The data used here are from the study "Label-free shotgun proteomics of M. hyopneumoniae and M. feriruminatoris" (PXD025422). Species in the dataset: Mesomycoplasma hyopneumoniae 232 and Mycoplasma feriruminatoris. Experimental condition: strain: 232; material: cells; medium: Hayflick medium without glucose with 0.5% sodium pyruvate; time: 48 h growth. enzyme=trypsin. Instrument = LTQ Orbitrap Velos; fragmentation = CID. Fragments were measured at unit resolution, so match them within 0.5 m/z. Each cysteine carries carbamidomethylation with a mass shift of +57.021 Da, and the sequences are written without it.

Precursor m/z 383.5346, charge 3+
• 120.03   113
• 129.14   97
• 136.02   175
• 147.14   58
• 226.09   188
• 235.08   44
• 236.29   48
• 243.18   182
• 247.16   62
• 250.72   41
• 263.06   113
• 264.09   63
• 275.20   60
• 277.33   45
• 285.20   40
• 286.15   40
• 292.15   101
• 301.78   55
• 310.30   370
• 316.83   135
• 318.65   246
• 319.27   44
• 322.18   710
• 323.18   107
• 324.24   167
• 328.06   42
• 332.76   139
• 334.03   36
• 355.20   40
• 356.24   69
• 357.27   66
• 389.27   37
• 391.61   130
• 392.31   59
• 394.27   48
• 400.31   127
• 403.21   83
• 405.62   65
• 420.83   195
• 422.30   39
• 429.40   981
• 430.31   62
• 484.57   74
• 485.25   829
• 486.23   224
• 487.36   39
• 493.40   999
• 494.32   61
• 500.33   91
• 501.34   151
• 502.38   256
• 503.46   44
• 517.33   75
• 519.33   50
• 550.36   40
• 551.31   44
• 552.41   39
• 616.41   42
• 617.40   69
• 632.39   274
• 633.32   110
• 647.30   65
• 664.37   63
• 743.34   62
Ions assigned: 322.18 y2 +FR; 485.25 y3 +Y; 243.18 y3++; 632.39 y4 +F; 316.83 y4++; 429.40 y6++ +PQ; 493.40 y7++ +K; 292.15 b2 +YK; 389.27 b3 +P; 517.33 b4 +Q; 664.37 b5 +F; 332.76 b5++; 120.03 immonium F; 136.02 immonium Y; 486.23 y3 M+1; 633.32 y4 M+1
Rank 1: YKPQFYFR
Conf.: almost certain, 99%
Alternatives: nothing close
Elemental formula: C58H77N13O12 | Precursor error: +0.4 ppm | Cleavages seen: 6 of 7 | Protein match: Elongation factor Tu (tuf, Q600B6) | Measured neutral mass: 1147.582 Da | Cleavage: one end was not made by the enzyme | Order taken from the database: F7-R8